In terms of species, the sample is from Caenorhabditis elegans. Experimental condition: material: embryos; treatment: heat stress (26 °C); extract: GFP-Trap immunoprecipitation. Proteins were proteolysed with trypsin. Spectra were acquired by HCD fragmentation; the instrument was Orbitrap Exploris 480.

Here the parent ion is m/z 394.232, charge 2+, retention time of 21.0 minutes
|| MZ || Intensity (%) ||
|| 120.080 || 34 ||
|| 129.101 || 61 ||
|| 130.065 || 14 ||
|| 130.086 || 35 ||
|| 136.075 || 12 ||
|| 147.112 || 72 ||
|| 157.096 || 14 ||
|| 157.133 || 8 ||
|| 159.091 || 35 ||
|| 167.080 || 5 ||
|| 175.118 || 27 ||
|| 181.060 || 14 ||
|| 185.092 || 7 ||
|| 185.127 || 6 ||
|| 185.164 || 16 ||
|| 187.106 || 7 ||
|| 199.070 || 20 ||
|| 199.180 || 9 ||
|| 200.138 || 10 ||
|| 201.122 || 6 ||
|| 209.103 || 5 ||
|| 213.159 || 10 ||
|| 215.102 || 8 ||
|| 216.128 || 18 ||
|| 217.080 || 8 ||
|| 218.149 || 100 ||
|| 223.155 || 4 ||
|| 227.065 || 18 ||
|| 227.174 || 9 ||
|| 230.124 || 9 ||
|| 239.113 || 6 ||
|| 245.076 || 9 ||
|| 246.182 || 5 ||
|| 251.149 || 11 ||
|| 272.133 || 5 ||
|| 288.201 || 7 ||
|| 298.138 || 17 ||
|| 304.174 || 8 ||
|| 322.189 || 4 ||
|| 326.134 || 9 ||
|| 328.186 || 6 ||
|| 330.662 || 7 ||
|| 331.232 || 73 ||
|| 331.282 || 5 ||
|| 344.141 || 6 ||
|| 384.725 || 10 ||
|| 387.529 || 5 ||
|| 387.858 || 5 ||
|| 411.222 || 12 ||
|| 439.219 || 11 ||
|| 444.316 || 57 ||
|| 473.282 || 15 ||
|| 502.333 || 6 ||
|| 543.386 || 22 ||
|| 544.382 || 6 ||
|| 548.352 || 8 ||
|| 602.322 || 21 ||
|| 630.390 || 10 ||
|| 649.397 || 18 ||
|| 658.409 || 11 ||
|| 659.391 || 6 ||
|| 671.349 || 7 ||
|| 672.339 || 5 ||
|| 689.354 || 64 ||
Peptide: EDVIIAK [near certain, 99%]
Molecular formula: C35H62N8O12; Monoisotopic mass: 786.4487 Da; Explained intensity: 55%; Bonds covered: 6 of 6; Order taken from the database: none
Labelled peaks:
* 147.11 = y1
* 218.15 = y2
* 331.23 = y3
* 444.32 = y4
* 543.39 = y5
* 658.41 = y6
* 245.08 = b2
* 344.14 = b3
* 129.10 = y1-H2O
* 130.09 = y1-NH3
* 200.14 = y2-H2O
* 201.12 = y2-NH3
* 227.07 = b2-H2O
* 326.13 = b3-H2O
* 439.22 = b4-H2O
* 217.08 = a2
* 157.13 = int(IA-CO)
* 185.13 = int(IA)
* 185.16 = int(VI-CO)
* 187.11 = int(DV-CO)
* 199.18 = int(II-CO)
* 213.16 = int(VI)
* 215.10 = int(DV)
* 227.17 = int(II)
* 328.19 = int(DVI)